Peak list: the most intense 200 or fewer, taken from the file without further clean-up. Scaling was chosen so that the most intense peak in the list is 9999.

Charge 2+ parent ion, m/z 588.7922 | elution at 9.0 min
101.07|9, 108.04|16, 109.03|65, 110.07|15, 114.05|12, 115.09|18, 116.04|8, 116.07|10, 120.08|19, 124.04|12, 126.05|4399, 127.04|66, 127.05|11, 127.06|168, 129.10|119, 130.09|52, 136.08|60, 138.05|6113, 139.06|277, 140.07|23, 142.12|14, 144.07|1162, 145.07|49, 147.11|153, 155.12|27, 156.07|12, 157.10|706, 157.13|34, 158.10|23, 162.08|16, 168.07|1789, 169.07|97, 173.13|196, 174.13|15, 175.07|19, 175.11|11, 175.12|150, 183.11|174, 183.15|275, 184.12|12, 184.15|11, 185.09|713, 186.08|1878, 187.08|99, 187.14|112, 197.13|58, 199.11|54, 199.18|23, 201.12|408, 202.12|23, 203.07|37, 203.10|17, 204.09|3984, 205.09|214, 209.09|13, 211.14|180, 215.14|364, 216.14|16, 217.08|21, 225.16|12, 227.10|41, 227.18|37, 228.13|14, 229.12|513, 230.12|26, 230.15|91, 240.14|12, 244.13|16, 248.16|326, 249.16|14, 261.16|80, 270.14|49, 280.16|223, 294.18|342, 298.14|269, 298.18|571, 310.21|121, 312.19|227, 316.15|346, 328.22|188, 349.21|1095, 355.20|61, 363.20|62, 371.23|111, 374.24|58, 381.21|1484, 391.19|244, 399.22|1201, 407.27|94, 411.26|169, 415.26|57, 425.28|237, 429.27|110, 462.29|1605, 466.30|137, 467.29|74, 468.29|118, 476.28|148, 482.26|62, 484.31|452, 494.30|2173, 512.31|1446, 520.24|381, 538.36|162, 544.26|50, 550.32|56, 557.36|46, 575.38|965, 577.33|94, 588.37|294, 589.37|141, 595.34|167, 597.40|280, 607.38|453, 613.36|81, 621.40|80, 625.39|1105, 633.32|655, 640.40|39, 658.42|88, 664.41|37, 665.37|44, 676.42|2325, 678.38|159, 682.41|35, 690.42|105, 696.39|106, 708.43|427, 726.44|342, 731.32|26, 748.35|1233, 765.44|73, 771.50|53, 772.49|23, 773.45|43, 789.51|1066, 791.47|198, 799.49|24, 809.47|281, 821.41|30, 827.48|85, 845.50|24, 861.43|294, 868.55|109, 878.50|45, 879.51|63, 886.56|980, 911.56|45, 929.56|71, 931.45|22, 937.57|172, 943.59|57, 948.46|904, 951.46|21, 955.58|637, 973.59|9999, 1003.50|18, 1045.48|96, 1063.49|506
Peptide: LDSLDIESER - 0.90
Mods: none; Chemical formula: C48H81N13O21; Matched intensity: 9%; Cleavages seen: 8 of 9; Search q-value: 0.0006; Neutral mass: 1175.570 Da
Peaks accounted for:
- 175.12: y1
- 201.12: a2
- 202.12: a2 M+1
- 229.12: b2
- 230.12: b2 M+1
- 298.14: b3-H2O
- 316.15: b3
- 391.19: y3
- 520.24: y4
- 544.26: b5
- 633.32: y5
- 731.32: y6-NH3
- 748.35: y6
- 861.43: y7
- 948.46: y8
- 1045.48: y9-H2O
- 1063.49: y9

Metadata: The study provides deep-scale proteomes of cell lines used in SARS-CoV-2 research (Calu-3, Caco-2, ACE2-transfected A549 and Vero E6) and follows proteome changes in Vero E6 cells on viral infection. It also builds spectral libraries for DIA and PRM assays of SARS-CoV-2 proteins. The protease here was trypsin. Instrument | Orbitrap Fusion Lumos.